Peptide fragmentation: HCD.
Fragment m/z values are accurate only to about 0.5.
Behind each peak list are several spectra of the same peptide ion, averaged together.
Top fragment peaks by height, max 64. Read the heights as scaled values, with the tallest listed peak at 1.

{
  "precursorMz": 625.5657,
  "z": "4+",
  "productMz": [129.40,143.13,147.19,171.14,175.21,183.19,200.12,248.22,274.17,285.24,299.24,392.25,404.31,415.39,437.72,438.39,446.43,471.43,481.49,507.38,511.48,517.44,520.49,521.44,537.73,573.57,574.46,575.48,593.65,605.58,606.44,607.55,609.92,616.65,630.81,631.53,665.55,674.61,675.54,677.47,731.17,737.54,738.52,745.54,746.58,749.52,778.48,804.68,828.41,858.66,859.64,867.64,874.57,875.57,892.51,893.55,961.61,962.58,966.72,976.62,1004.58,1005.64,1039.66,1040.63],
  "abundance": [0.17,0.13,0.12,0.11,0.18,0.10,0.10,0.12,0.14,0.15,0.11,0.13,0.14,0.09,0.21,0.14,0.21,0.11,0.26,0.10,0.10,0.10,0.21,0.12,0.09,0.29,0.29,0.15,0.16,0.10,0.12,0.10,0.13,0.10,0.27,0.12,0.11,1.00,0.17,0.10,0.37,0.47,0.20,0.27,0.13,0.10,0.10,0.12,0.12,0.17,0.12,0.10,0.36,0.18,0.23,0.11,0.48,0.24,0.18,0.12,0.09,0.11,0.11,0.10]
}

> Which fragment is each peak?
175.21 y1; 446.43 y4; 574.46 y5; 737.54 y6; 874.57 y7; 961.61 y8; 481.49 y8^2; 573.57 y10^2; 674.61 y12^2; 731.17 y13^2; 171.14 b2; 299.24 b3; 606.44 b6; 677.47 b7; 778.48 b8; 892.51 b9; 1039.66 b10; 520.49 b10^2; 517.44 b5-H2O; 507.38 a5; 804.68 y14^2 or b16-H2O^2; 575.48 y5 M+1; 738.52 y6 M+1; 893.55 b9 M+1; 962.58 y8 M+1

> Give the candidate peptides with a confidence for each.
VAQVHAATNM[Oxidation]LSDALSHYQSALR (high)

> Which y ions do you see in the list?
y1, y4, y5, y6, y7, y8, y10, y12 and y13.

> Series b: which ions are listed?
b2, b3, b6, b7, b8, b9 and b10.

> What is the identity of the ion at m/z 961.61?
m/z 961.61 is identified as y8, representing the last 8 residues (SHYQSALR), charge 1+.